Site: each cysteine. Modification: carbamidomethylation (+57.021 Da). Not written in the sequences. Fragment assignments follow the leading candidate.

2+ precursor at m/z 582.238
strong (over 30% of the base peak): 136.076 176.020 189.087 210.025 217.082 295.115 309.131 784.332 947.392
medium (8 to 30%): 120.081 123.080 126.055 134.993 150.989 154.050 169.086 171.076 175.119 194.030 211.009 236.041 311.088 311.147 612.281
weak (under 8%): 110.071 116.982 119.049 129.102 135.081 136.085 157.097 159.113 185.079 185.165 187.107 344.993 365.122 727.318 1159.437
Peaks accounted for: nothing assigned
Putative peptide: unassigned

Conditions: Sample organism: Synechococcus elongatus PCC 7942 = FACHB-805. Sample details: strain: PCC 7942; material: cells; genotype: sucrose export strain (CscB-SPS); extract: streptavidin-enriched biotinylated proteins; comparison: ManS-APEX2 bait versus parent strain without fusion. The protease used was trypsin. The mass spectrometer used for acquisition was Q Exactive. These are deconvoluted peaks, so an ion of higher charge, the precursor included, can appear at its 1+ m/z.